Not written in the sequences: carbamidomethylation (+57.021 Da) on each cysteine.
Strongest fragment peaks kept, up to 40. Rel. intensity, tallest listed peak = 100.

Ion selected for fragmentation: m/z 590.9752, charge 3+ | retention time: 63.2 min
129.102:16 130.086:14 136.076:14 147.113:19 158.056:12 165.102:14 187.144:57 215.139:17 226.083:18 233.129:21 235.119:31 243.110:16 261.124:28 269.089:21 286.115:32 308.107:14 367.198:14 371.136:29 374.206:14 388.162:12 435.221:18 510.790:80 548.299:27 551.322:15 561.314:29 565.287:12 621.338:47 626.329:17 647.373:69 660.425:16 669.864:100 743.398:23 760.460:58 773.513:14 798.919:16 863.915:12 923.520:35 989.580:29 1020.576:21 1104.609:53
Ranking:
- [Carbamyl]-NQFPHDSEIIRLMK 90%
Chemical formula: C77H123N23O23S | Calculated monoisotopic mass: 1769.8883 Da | Error: +8.7 ppm | Share of listed intensity explained: 40% | Protein match: Zinc fingers and homeoboxes protein 1 (ZHX1, Q9UKY1) | Residues: 486-499 | Species: Homo sapiens | Residues the ladder does not order: S7-E8, I10-M13
Fragment annotation: [(147.11, "y(1)"), (660.43, "y(5)"), (773.51, "y(6)"), (989.58, "y(8)"), (1104.61, "y(9)"), (621.34, "y(10)^2"), (669.86, "y(11)^2"), (743.40, "y(12)^2"), (158.06, "b(1)"), (286.12, "b(2)"), (129.10, "y(1)-18"), (130.09, "y(1)-17"), (261.12, "y(2)-17"), (798.92, "y(13)-17^2"), (269.09, "b(2)-17")]

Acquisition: Sample from Homo sapiens. Sample conditions: strain: U2OS; treatment: hydroxyurea; time: 24 h; extract: His10-SUMO-2 conjugate purification (denaturing). Digestion of the proteins employed trypsin. Fragmentation by HCD.